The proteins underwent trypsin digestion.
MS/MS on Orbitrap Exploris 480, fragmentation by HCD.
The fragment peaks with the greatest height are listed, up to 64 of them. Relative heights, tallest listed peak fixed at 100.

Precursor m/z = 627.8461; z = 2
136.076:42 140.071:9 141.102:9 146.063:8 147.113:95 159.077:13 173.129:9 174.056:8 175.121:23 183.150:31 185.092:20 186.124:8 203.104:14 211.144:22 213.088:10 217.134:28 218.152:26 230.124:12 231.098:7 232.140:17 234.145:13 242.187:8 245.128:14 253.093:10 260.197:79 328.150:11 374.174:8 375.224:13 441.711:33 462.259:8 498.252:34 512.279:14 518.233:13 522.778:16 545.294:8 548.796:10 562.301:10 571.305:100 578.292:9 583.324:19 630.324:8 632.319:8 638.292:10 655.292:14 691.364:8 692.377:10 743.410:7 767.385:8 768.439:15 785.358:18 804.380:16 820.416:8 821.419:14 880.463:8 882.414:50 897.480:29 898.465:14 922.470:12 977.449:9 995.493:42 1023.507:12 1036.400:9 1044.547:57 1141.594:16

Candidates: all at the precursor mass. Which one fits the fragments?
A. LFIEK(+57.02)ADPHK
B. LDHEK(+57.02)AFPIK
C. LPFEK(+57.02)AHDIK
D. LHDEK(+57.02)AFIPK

Select C (LPFEK(+57.02)AHDIK).

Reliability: 90%
Assigned peaks: 147.113: y1, 260.197: y2, 375.224: y3, 512.279: y4, 583.324: y5, 768.439: y6, 897.480: y7, 1044.547: y8, 522.778: y8^2, 1141.594: y9, 571.305: y9^2, 211.144: b2, 743.410: b6, 880.463: b7, 995.493: b8, 498.252: b8^2, 242.187: y2-H2O, 562.301: y9-H2O^2, 183.150: a2, 217.134: int. PF-CO, 245.128: int. PF, 253.093: int. HD, 374.174: int. PFE, 630.324: int. PFEK(+57.02)A, 767.385: int. PFEK(+57.02)AH